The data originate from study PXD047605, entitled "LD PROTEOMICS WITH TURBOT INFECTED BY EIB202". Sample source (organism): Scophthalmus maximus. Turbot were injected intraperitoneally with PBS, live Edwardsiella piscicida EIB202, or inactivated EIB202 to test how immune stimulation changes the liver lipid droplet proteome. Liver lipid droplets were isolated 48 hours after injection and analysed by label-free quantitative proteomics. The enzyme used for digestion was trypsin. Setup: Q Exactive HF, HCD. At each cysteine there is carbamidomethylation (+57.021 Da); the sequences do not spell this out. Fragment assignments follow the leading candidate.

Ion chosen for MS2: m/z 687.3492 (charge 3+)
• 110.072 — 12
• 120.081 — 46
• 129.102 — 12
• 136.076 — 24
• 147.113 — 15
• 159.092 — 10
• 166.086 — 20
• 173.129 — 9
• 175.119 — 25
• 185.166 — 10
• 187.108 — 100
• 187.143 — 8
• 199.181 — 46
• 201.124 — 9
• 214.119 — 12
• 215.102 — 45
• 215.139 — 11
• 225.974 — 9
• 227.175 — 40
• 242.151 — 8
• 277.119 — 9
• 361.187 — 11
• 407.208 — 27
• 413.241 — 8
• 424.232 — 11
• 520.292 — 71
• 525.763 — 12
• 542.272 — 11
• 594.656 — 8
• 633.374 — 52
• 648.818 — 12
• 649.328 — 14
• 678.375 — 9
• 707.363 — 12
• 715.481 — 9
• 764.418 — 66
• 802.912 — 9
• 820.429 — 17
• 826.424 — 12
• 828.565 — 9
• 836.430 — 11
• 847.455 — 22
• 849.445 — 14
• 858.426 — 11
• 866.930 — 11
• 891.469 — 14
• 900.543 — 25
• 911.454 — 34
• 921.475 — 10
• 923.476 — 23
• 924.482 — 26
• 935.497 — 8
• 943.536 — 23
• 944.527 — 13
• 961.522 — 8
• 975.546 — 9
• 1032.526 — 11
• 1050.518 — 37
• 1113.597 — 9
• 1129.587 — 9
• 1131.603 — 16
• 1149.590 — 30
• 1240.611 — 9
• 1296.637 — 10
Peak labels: y1 +R 175.119 | y3 +TM 407.208 | y4 +L 520.292 | y5 +L 633.374 | y6 +M 764.418 | y7 +M[Oxidation] 911.454 | y10 +TEV 1240.611 | y13²⁺ +NHL 802.912 | y14²⁺ +Q 866.930 | y15²⁺ +I 923.476 | b2 +DV 215.102 | b7 820.429 | b8 +T 921.475 | b9 +E 1050.518 | b9²⁺ 525.763 | b10 +V 1149.590 | b11 +M[Oxidation] 1296.637 | b11²⁺ 648.818 | y7-CH4SO 847.455 | y14-NH3²⁺ 858.426 | y15-CH4SO²⁺ 891.469 | b9-H2O 1032.526 | a2 187.108 | internal LT-CO 187.143 | internal LL-CO 199.181 | internal LT 215.139 | internal LL 227.175 | internal IQ 242.151 | H immonium 110.072
First choice: DVIQNHLTEVM[Oxidation]MLLTMR
ID confidence: confident
Other candidates: nothing close
Modifications: oxidation on M11 | Chemical formula: C87H150N24O27S3 | Calculated mass: 2059.0264 Da | Error: -0.3 ppm | Explained intensity: 62% | Cleavages seen: 12 of 16 | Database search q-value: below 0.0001 | Order taken from the database: D1-V2, N5-L7, T15-M16